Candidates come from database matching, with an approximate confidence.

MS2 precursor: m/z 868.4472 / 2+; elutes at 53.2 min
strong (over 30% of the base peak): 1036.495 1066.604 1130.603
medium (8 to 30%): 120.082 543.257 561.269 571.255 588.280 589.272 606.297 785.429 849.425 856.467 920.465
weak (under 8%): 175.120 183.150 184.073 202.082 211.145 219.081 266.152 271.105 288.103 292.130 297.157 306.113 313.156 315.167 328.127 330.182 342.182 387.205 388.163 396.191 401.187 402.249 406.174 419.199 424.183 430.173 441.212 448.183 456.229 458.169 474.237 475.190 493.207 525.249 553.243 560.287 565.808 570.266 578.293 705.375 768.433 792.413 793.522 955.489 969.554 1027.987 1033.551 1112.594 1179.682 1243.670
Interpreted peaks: y1 +R at 175.120 | y4 +GVA at 402.249 | y7 +VGM(ox) at 705.375 | y8 +S at 792.413 | y9 +G at 849.425 | y10 +A at 920.465 | y11 +I at 1033.551 | y12(2+) +P at 565.808 | b3 +FGS at 292.130 | b4 +N at 406.174 | b5 +S at 493.207 | b6 +L at 606.297 | b12 at 1130.603 | y9-64 at 785.429 | y10-64 at 856.467 | y11-64 at 969.554 | y12-64 at 1066.604 | b4-18 at 388.163 | b5-18 at 475.190 | b6-18 at 588.280 | b6-17 at 589.272 | a6 at 578.293 | int LP-28 at 183.150 | int SN-18 at 184.073 | int SN at 202.082 | int LP at 211.145 | int NSL-18 at 297.157 | int NSL at 315.167 | Imm-F at 120.082
Top candidate: FGSNSLPIAGSVGM(ox)GVAR [99%]
Modifications: oxidation on M14
Error: +4.3 ppm
Share of listed intensity explained: 64%
Bond coverage: 12 of 17
Protein match: Protein Smaug homolog 2 (SAMD4B, Q5PRF9)
Organism: Homo sapiens
Observed mass: 1734.880 Da

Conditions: Biological source: Homo sapiens. Fragmentation type: HCD.